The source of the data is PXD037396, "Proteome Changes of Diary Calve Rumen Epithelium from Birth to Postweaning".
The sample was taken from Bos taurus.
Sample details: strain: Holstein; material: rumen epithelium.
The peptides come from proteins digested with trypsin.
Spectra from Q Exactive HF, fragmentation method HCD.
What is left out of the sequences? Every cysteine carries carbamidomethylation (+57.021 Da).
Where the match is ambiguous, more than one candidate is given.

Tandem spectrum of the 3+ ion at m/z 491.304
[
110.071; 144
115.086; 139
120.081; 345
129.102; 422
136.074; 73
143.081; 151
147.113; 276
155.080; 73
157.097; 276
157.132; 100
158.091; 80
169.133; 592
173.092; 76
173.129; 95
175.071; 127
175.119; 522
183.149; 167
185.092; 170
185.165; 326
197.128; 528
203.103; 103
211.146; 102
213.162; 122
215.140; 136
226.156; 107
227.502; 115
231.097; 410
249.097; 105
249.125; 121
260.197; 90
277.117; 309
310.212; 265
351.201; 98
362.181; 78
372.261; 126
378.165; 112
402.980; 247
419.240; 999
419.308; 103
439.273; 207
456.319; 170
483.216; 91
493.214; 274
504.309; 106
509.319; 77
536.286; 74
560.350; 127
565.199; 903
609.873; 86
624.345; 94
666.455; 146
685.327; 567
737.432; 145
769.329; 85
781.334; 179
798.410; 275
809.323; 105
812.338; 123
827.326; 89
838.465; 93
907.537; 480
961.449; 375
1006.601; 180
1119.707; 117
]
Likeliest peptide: GVPVLVGLLDHPKK
Est. probability: 99%
Alternative assignments: none in contention
PTMs: none | Formula: C69H118N18O17 | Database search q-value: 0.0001 | From protein: Catenin delta 1 (CTNND1, A0ABI0NUK1) | Position in protein: 409-422 | Species: Bos taurus | Neutral mass: 1470.890 Da | Residues whose order the peaks leave open: G1-V2, P3-V4, G7-L8, P12-K13
Explained peaks:
907.537 → y8
129.102 → a2
147.113 → y1
157.097 → b2
439.273 → y12+++
1006.601 → y9
737.432 → y6
110.071 → immonium H
560.350 → y10++
372.261 → y3
226.156 → a3
624.345 → y5
509.319 → y4